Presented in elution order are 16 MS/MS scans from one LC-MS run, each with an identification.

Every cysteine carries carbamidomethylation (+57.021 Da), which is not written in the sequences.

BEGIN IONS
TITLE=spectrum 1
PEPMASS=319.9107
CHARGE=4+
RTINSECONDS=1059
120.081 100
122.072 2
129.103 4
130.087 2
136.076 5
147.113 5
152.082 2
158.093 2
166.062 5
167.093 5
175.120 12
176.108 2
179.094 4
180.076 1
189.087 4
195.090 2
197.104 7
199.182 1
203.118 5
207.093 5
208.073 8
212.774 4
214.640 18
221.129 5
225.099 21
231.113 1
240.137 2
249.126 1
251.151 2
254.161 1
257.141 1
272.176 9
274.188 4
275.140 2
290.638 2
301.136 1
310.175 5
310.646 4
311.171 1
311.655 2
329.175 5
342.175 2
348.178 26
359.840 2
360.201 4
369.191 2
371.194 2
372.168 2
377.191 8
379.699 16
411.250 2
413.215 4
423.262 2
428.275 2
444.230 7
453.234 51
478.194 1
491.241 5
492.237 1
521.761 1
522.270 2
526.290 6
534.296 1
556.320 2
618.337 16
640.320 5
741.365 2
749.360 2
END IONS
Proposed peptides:
1. FSHFTNDRPR	near certain
Chemical formula: C56H81N19O16
Precursor error: +2.2 ppm
Explained intensity: 69%
Fragment annotation: 120.081 = imm. F, 453.234 = y7(2+), 348.178 = y8(3+), 225.099 = SH internal, 214.640 = y3(2+), 379.699 = y6(2+), 175.120 = y1, 272.176 = y2, 377.191 = y9(3+), 197.104 = SH-CO internal, 444.230 = y7-H2O(2+), 221.129 = FT-CO internal, 640.320 = y5-NH3, 329.175 = y5(2+), 310.646 = b5(2+), 741.365 = y6-NH3, 428.275 = y3, 369.191 = DRP internal, 158.093 = y1-NH3, 372.168 = b3, 411.250 = y3-NH3, 254.161 = y2-H2O, 478.194 = FTND internal, 521.761 = y8(2+), 231.113 = FT-H2O internal, 249.126 = FT internal

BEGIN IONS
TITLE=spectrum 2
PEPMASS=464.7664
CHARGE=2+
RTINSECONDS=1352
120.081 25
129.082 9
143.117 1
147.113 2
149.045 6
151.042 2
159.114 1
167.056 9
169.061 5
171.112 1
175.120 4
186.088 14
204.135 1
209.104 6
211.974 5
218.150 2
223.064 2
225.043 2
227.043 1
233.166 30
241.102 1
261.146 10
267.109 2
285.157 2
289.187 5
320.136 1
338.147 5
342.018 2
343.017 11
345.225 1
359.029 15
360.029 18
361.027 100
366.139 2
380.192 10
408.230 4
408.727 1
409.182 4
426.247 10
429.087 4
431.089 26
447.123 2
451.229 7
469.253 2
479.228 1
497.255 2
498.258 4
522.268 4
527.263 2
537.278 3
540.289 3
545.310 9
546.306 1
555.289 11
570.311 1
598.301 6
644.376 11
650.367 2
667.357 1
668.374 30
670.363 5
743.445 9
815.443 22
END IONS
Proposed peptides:
1. IFIEHAAK	near certain
Chemical formula: C44H69N11O11
Precursor error: +0.5 ppm
Explained intensity: 34%
Fragment annotation: 668.374 = y6, 233.166 = a2, 120.081 = imm. F, 815.443 = y7, 555.289 = y5, 426.247 = y4, 380.192 = IEH internal, 451.229 = IEHA internal, 338.147 = EHA internal, 289.187 = y3, 409.182 = EHAA internal, 537.278 = y5-H2O, 147.113 = y1, 527.263 = FIEH internal, 218.150 = y2, 650.367 = y6-H2O, 320.136 = EHA-H2O internal
Likely interfering peptide: GQVVAEAVR (2+), giving 175.120 = y1, 186.088 = b2, 285.157 = b3, 345.225 = y3, 644.376 = y6, 743.445 = y7

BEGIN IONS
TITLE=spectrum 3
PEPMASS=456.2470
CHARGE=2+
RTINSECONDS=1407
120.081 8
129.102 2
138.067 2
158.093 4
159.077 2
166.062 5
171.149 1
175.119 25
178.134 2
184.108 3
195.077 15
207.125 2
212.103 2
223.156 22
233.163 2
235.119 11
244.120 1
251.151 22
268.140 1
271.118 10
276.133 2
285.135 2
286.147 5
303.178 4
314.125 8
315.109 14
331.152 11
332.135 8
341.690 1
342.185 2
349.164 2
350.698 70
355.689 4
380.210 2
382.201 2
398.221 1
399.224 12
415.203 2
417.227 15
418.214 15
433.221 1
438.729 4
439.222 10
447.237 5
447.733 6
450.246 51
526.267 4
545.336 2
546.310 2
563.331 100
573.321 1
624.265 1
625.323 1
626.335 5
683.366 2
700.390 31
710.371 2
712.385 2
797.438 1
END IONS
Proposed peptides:
1. NPHLFQR	near certain
Chemical formula: C41H62N14O10
Precursor error: +2.3 ppm
Explained intensity: 76%
Fragment annotation: 563.331 = y4, 350.698 = y5(2+), 450.246 = y3, 700.390 = y5, 175.119 = y1, 223.156 = HL-CO internal, 251.151 = HL internal, 195.077 = b2-NH3, 399.224 = y6(2+), 235.119 = PH internal, 331.152 = b3-H2O, 120.081 = imm. F, 332.135 = b3-NH3, 447.733 = parent-NH3(2+), 447.237 = parent-H2O(2+), 303.178 = y2, 158.093 = y1-NH3, 184.108 = a2, 276.133 = FQ internal, 212.103 = b2, 342.185 = y5-NH3(2+), 349.164 = b3, 207.125 = PH-CO internal, 683.366 = y5-NH3, 398.221 = HLF internal, 797.438 = y6, 433.221 = y3-NH3

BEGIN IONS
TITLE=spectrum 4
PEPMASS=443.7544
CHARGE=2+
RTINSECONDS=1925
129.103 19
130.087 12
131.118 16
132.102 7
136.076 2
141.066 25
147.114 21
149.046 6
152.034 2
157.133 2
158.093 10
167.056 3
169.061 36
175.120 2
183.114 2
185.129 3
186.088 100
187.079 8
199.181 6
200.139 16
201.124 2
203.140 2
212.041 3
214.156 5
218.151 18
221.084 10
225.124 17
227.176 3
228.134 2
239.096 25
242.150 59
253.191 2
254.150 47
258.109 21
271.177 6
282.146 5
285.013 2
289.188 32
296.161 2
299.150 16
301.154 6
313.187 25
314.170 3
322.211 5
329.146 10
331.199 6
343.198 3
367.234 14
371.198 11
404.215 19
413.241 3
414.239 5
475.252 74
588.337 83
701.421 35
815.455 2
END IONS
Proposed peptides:
1. ANILADAAK	near certain
Chemical formula: C38H67N11O13
Precursor error: +2.6 ppm
Explained intensity: 61%
Fragment annotation: 186.088 = b2, 588.337 = y6, 475.252 = y5, 169.061 = b2-NH3, 701.421 = y7, 289.188 = y3, 147.114 = y1, 258.109 = ADA internal, 129.103 = y1-H2O, 404.215 = y4, 218.151 = y2, 200.139 = y2-H2O, 130.087 = y1-NH3, 329.146 = ADAA internal, 158.093 = a2, 271.177 = a3, 199.181 = IL-CO internal, 282.146 = b3-NH3, 185.129 = LA internal, 227.176 = IL internal, 413.241 = ILAD internal, 228.134 = NI internal, 157.133 = LA-CO internal, 201.124 = y2-NH3

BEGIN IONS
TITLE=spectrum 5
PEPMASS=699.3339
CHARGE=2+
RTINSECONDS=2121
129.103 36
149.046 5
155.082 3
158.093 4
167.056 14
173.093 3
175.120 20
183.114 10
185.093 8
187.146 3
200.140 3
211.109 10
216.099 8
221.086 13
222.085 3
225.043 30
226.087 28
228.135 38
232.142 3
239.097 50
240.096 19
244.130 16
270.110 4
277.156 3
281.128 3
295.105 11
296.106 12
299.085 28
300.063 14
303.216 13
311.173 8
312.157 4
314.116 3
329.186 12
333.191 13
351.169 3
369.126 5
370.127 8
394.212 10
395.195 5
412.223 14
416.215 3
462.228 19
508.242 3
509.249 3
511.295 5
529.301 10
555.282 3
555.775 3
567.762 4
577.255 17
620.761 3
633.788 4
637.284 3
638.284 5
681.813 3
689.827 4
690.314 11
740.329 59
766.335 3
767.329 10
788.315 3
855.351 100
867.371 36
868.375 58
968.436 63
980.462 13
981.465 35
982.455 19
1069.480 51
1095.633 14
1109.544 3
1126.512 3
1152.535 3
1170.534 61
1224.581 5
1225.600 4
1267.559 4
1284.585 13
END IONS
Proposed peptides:
1. INTTIDYDETGR	near certain
Chemical formula: C58H92N16O24
Precursor error: +4.4 ppm
Explained intensity: 46%
Fragment annotation: 855.351 = y7, 968.436 = y8, 1170.534 = y10, 740.329 = y6, 1069.480 = y9, 228.135 = b2, 175.120 = y1, 462.228 = y4, 577.255 = y5, 412.223 = b4-H2O, 333.191 = y3, 1284.585 = y11, 329.186 = b3, 211.109 = b2-NH3, 216.099 = NT internal, 311.173 = b3-H2O, 1267.559 = y11-NH3, 312.157 = b3-NH3, 158.093 = y1-NH3, 633.788 = y11-H2O(2+), 1152.535 = y10-H2O, 232.142 = y2, 200.140 = a2

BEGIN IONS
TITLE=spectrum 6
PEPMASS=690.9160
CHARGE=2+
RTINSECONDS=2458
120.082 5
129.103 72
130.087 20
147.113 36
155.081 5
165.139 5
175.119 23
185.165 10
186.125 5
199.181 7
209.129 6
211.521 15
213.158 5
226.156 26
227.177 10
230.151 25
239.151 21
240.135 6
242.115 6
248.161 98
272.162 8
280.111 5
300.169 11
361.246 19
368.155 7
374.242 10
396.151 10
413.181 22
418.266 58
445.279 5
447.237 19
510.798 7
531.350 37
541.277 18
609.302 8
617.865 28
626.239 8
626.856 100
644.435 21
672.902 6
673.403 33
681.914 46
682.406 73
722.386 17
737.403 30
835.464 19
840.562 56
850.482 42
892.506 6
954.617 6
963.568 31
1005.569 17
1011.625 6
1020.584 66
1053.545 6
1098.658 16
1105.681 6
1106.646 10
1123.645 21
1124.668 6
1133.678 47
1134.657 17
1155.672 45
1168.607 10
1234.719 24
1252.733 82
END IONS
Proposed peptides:
1. KPGSGNPVLLGITK	near certain
Chemical formula: C62H109N17O18
Precursor error: +2.7 ppm
Explained intensity: 71%
Fragment annotation: 248.161 = y2, 1252.733 = y13, 682.406 = parent-NH3(2+), 129.103 = y1-H2O, 1020.584 = b11, 418.266 = y4, 840.562 = y8, 1133.678 = b12, 681.914 = parent-H2O(2+), 1155.672 = y12, 850.482 = b9, 531.350 = y5, 147.113 = y1, 963.568 = b10, 737.403 = b8, 617.865 = b13(2+), 226.156 = b2, 230.151 = y2-H2O, 1234.719 = b13, 413.181 = PGSGN internal, 644.435 = y6, 130.087 = y1-NH3, 361.246 = y3, 541.277 = b6, 1098.658 = y11, 227.177 = LL internal, 272.162 = GIT internal, 510.798 = b11(2+), 199.181 = LL-CO internal, 209.129 = b2-NH3, 242.115 = PGS internal, 1011.625 = y10, 1105.681 = a12, 954.617 = y9, 155.081 = PG internal

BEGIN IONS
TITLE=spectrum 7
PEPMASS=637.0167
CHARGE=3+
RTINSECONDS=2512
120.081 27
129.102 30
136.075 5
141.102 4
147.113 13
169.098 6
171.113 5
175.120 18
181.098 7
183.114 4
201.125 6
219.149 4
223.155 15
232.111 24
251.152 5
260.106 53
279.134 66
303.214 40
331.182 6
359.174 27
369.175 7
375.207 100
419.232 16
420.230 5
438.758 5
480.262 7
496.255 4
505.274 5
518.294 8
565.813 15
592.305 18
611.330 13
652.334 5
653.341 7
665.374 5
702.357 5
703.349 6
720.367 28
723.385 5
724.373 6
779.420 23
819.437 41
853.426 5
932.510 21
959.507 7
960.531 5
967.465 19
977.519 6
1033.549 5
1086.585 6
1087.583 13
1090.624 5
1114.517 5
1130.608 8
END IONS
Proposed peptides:
1. APHIFVNPTIVQSSDKR	near certain
Chemical formula: C85H137N25O25
Precursor error: +3.4 ppm
Explained intensity: 37%
Fragment annotation: 819.437 = y7, 303.214 = y2, 720.367 = y6, 120.081 = imm. F, 779.420 = b7, 932.510 = y8, 175.120 = y1, 592.305 = y5, 565.813 = y10(2+), 1130.608 = y10, 480.262 = b9-H2O(2+), 959.507 = b9-H2O, 977.519 = b9, 169.098 = b2, 703.349 = y6-NH3, 665.374 = b6, 702.357 = y6-H2O, 505.274 = y4, 1090.624 = b10, 1033.549 = y9, 141.102 = a2

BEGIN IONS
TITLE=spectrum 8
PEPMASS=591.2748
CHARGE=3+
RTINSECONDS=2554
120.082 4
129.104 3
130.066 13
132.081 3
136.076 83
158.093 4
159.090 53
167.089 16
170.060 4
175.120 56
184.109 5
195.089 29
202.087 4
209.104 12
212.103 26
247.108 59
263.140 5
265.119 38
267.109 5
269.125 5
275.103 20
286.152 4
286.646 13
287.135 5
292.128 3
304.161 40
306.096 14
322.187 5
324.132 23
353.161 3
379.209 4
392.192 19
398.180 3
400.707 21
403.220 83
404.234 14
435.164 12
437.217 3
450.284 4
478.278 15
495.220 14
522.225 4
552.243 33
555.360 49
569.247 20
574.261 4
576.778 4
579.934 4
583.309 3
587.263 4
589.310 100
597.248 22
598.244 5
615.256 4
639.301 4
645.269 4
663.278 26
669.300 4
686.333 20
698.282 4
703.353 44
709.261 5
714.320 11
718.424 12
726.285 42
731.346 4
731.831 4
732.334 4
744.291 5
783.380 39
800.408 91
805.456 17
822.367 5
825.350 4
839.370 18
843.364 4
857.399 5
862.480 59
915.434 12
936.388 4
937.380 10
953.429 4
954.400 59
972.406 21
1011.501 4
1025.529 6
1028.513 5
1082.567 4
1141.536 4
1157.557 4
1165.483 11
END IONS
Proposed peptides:
1. EYQGHELDPNWVER	near certain
Chemical formula: C78H110N22O26
Precursor error: +3.6 ppm
Explained intensity: 62%
Fragment annotation: 589.310 = y4, 800.408 = y6, 136.076 = imm. Y, 954.400 = b8-H2O, 175.120 = y1, 159.090 = imm. W, 703.353 = y5, 726.285 = b6-H2O, 304.161 = y2, 783.380 = y6-NH3, 265.119 = a2, 195.089 = GH internal, 212.103 = PN internal, 324.132 = GHE internal, 597.248 = b5-H2O, 400.707 = y6(2+), 972.406 = b8, 686.333 = y5-NH3, 275.103 = b2-H2O, 392.192 = y6-NH3(2+), 839.370 = b7-H2O, 495.220 = HELD internal, 286.646 = y4-NH3(2+), 915.434 = y7, 1165.483 = b10-H2O, 744.291 = b6, 1028.513 = y8, 184.109 = PN-CO internal, 267.109 = HE internal, 287.135 = y2-NH3, 639.301 = y10-NH3(2+), 732.334 = y12-NH3(2+)+i, 731.831 = y12-NH3(2+), 615.256 = b5, 731.346 = y12-H2O(2+), 1157.557 = y9, 158.093 = y1-NH3, 1011.501 = y8-NH3, 286.152 = y2-H2O, 398.180 = PNW internal, 437.217 = GHEL internal, 292.128 = YQ internal

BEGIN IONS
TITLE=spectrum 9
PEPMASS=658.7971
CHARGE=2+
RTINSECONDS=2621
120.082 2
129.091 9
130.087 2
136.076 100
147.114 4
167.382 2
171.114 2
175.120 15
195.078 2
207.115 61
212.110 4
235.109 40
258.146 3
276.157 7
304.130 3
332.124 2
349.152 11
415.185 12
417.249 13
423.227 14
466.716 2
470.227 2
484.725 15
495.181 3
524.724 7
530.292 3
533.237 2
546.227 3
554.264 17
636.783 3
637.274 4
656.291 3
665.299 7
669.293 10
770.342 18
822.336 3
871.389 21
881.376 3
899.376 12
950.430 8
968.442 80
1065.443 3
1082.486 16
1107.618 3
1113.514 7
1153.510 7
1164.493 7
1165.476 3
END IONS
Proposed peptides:
1. YANPTTDMFEK	near certain
Chemical formula: C58H85N13O20S
Precursor error: +3.2 ppm
Explained intensity: 77%
Fragment annotation: 136.076 = imm. Y, 968.442 = y8, 207.115 = a2, 235.109 = b2, 871.389 = y7, 770.342 = y6, 554.264 = y4, 1082.486 = y9, 484.725 = y8(2+), 423.227 = y3, 415.185 = PTTD internal, 349.152 = b3, 669.293 = y5, 950.430 = y8-H2O, 276.157 = y2, 147.114 = y1, 258.146 = y2-H2O, 546.227 = PTTDM internal, 120.082 = imm. F, 533.237 = y9-NH3(2+), 130.087 = y1-NH3, 332.124 = b3-NH3

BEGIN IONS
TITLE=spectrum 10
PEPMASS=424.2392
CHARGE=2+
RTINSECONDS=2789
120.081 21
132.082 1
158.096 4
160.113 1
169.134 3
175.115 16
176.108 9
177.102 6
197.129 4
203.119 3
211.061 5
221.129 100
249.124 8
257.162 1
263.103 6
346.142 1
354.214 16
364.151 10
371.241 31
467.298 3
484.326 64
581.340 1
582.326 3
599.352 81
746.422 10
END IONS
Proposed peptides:
1. TFDLPVR	near certain
Chemical formula: C39H62N10O11
Precursor error: +4.6 ppm
Explained intensity: 89%
Fragment annotation: 221.129 = a2, 599.352 = y5, 484.326 = y4, 371.241 = y3, 120.081 = imm. F, 354.214 = y3-NH3, 364.151 = b3, 746.422 = y6, 249.124 = b2, 263.103 = FD internal, 197.129 = PV internal, 169.134 = PV-CO internal, 582.326 = y5-NH3, 467.298 = y4-NH3, 581.340 = y5-H2O, 346.142 = b3-H2O, 257.162 = y2-NH3

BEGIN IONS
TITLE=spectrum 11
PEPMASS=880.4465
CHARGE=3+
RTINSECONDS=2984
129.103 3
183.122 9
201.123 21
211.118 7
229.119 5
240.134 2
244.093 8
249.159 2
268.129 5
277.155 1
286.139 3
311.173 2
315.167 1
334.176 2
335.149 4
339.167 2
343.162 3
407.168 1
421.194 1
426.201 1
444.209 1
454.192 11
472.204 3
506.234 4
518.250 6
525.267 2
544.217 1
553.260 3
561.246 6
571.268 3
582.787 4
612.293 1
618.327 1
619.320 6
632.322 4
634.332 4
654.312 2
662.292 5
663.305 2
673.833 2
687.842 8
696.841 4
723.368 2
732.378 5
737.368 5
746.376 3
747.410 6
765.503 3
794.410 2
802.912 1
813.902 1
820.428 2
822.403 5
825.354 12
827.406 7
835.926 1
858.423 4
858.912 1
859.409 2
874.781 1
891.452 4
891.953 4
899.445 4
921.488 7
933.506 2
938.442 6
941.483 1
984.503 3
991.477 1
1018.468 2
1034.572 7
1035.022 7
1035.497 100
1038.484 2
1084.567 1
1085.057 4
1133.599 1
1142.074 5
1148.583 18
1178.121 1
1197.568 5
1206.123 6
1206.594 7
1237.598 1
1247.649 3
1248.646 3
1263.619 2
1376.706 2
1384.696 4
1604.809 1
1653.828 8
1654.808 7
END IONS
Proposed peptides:
1. EVGADVTSVKPGDHVIPLYTPECR	near certain
Chemical formula: C115H183N31O38S
Precursor error: +4.4 ppm
Explained intensity: 72%
Fragment annotation: 1035.497 = y8, 201.123 = a2, 1148.583 = y9, 825.354 = y6, 454.192 = b5-H2O, 1653.828 = y14, 687.842 = b14-H2O(2+), 244.093 = GAD internal, 827.406 = y14(2+), 1035.022 = y18(2+), 518.250 = y8(2+), 561.246 = y4, 619.320 = PGDHVI internal, 938.442 = y7, 1206.123 = y22(2+), 229.119 = b2, 1142.074 = y20(2+), 268.129 = b3-H2O, 662.292 = y5, 737.368 = b15-H2O(2+), 891.953 = y15(2+)+i, 696.841 = b14(2+), 858.423 = b9, 1384.696 = y11, 335.149 = y2, 891.452 = y15(2+), 506.234 = PGDHV internal, 472.204 = b5, 746.376 = b15(2+), 571.268 = b6, 984.503 = y17(2+), 553.260 = b6-H2O, 286.139 = b3, 1248.646 = y10+i, 343.162 = VGAD internal, 1247.649 = y10, 339.167 = b4-H2O, 654.312 = b7-H2O, 249.159 = LY-CO internal, 1018.468 = y8-NH3, 794.410 = b16-NH3(2+), 1604.809 = b16, 1237.598 = b13-H2O, 407.168 = PGDH internal, 1084.567 = y19(2+), 544.217 = y4-NH3, 802.912 = b16(2+), 444.209 = a5, 874.781 = parent-NH3(3+), 277.155 = LY internal

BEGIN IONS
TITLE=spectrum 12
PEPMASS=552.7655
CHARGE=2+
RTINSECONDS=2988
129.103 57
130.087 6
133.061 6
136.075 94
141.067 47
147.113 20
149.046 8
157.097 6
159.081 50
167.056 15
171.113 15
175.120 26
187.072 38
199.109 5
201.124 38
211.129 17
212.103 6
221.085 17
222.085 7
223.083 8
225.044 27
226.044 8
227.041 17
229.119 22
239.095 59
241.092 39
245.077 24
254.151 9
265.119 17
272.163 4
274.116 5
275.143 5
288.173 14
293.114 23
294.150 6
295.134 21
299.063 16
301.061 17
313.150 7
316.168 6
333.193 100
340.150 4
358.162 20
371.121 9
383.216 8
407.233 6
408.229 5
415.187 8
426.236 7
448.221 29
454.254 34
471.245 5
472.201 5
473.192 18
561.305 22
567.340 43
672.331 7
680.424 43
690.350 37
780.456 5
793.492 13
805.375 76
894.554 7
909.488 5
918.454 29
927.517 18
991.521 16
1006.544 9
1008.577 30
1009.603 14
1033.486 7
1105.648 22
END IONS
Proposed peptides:
1. ADLDEIDWK	near certain
Chemical formula: C49H73N11O18
Precursor error: +2.7 ppm
Explained intensity: 33%
Fragment annotation: 333.193 = y2, 805.375 = y6, 129.103 = y1-H2O, 187.072 = b2, 690.350 = y5, 448.221 = y3, 918.454 = y7, 561.305 = y4, 358.162 = LDE internal, 147.113 = y1, 473.192 = DLDE internal, 415.187 = b4, 1033.486 = y8, 672.331 = y5-H2O, 130.087 = y1-NH3, 316.168 = y2-NH3, 471.245 = LDEI internal, 340.150 = LDE-H2O internal, 272.163 = a3
Likely interfering peptide: GVYETPGGTILLAAHR (3+), giving 157.097 = b2, 175.120 = y1, 383.216 = y3, 454.254 = y4, 567.340 = y5, 680.424 = y6, 894.554 = y8, 1105.648 = y11

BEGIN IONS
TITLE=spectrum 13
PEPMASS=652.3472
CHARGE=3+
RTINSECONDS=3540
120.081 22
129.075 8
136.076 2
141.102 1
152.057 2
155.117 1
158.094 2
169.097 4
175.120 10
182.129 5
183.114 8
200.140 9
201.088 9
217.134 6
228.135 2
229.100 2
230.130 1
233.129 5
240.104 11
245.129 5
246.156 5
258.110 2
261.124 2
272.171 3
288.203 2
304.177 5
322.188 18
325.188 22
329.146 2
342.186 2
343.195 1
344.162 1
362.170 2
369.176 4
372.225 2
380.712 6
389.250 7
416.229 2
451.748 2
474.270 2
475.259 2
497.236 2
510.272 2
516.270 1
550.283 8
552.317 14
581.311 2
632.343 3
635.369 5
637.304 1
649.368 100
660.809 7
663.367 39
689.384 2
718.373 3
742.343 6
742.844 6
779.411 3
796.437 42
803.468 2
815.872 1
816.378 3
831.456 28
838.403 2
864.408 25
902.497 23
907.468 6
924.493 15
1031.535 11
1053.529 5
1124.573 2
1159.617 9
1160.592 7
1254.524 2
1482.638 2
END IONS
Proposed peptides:
1. AIHPMLPAAEQFPYTIR	near certain
Chemical formula: C91H139N23O23S
Precursor error: +3.2 ppm
Explained intensity: 77%
Fragment annotation: 649.368 = y5, 796.437 = y6, 663.367 = b6, 831.456 = b8, 902.497 = b9, 325.188 = y5(2+), 120.081 = imm. F, 322.188 = b3, 924.493 = y7, 552.317 = y4, 1031.535 = b10, 175.120 = y1, 201.088 = AE internal, 550.283 = b5, 389.250 = y3, 217.134 = FP-CO internal, 907.468 = y7-NH3, 380.712 = b7(2+), 245.129 = FP internal, 635.369 = a6, 1053.529 = y8, 233.129 = PY-CO internal, 304.177 = b3-H2O, 369.176 = PAAE internal, 169.097 = PA internal, 779.411 = y6-NH3, 632.343 = y5-NH3, 581.311 = PMLPAA internal, 510.272 = PMLPA internal, 416.229 = b8(2+), 451.748 = b9(2+), 497.236 = PAAEQ internal, 261.124 = PY internal, 329.146 = AEQ internal, 1124.573 = y9, 288.203 = y2, 229.100 = PM internal, 136.076 = imm. Y, 342.186 = PML internal, 258.110 = EQ internal, 158.094 = y1-NH3, 372.225 = y3-NH3, 362.170 = PYT internal, 475.259 = PYTI internal, 516.270 = b10(2+), 344.162 = PYT-H2O internal, 141.102 = PA-CO internal

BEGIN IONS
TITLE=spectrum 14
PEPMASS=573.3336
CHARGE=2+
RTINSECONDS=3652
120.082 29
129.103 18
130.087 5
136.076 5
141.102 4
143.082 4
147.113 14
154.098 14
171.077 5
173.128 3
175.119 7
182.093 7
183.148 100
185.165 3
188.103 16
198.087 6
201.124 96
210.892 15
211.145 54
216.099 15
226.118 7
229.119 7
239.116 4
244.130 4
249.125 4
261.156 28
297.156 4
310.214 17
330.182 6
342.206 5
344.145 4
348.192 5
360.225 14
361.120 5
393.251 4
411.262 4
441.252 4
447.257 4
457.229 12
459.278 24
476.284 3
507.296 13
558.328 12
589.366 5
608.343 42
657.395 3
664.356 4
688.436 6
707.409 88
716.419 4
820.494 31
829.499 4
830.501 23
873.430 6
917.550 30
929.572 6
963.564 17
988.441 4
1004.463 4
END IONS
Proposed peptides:
1. DIPIVTFVNK	near certain
Chemical formula: C54H88N12O15
Precursor error: +3.0 ppm
Explained intensity: 73%
Fragment annotation: 183.148 = IP-CO internal, 201.124 = a2, 707.409 = y6, 211.145 = IP internal, 608.343 = y5, 820.494 = y7, 917.550 = y8, 120.082 = imm. F, 261.156 = y2, 459.278 = y8(2+), 129.103 = y1-H2O, 310.214 = PIV internal, 147.113 = y1, 360.225 = y3, 507.296 = y4, 558.328 = PIVTF internal, 229.119 = b2, 330.182 = VTF-H2O internal, 130.087 = y1-NH3, 348.192 = VTF internal, 244.130 = y2-NH3, 249.125 = TF internal, 411.262 = PIVT internal, 657.395 = PIVTFV internal

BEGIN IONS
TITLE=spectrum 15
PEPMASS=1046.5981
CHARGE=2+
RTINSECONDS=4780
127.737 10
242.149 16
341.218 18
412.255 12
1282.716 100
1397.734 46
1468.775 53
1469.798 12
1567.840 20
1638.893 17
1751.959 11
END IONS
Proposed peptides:
1. GALVIAVADPLALTIMEAPAR	very likely
Chemical formula: C94H162N24O27S
Precursor error: +2.6 ppm
Explained intensity: 89%
Fragment annotation: 1282.716 = y12, 1468.775 = y14, 1397.734 = y13, 1567.840 = y15, 341.218 = b4, 1638.893 = y16, 242.149 = b3, 1751.959 = y17

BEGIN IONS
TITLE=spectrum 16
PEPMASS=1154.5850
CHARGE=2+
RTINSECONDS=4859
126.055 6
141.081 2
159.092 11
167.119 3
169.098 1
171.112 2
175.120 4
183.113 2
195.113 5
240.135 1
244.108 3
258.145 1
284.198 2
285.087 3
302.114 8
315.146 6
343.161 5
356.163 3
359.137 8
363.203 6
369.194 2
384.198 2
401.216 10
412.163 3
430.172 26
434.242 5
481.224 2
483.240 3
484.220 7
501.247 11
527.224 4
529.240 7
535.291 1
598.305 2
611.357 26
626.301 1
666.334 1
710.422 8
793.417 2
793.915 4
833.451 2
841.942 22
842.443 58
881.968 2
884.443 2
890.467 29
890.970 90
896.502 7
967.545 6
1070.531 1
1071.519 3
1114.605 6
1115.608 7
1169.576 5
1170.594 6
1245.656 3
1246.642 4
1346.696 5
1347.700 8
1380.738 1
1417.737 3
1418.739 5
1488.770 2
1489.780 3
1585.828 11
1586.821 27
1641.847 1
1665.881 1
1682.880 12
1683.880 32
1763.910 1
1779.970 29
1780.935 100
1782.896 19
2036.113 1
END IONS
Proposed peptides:
1. AGWDVPPPAATMFAWVPIPER	near certain
Chemical formula: C110H158N26O27S
Precursor error: +1.9 ppm
Explained intensity: 38%
Fragment annotation: 890.467 = y16(2+), 430.172 = b4, 611.357 = y5, 841.942 = y15(2+), 1682.880 = y15, 159.092 = imm. W, 1585.828 = y14, 501.247 = a5, 401.216 = y3, 359.137 = GWD internal, 710.422 = y6, 1347.700 = y11+i, 1115.608 = y9+i, 896.502 = y7, 529.240 = b5, 1114.605 = y9, 967.545 = y8, 363.203 = PPPA internal, 315.146 = b3, 1346.696 = y11, 434.242 = PPPAA internal, 1418.739 = y12+i, 793.915 = y14(2+)+i, 175.120 = y1, 1489.780 = y13+i, 412.163 = b4-H2O, 1417.737 = y12, 1245.656 = y10, 598.305 = a6, 793.417 = y14(2+), 1488.770 = y13, 240.135 = PAA internal, 626.301 = b6, 535.291 = PPPAAT internal

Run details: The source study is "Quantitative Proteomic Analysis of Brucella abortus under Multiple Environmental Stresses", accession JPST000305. Taxonomy: Brucella abortus. Brucella abortus was exposed for 3 h to seven single stresses (serum, nutrient starvation, acid/heat/salt/osmotic, peroxide/nitric oxide, oxygen deficiency, iron limitation, polymyxin B) and a combined multi-stress, then compared with a control grown in tryptic soy broth. Label-free proteomics quantified the proteome changes, with two biological and two technical replicates per condition. Sample conditions: strain: 104-M; material: cells. The enzyme used for digestion was trypsin. The mass spectrometer was Q Exactive.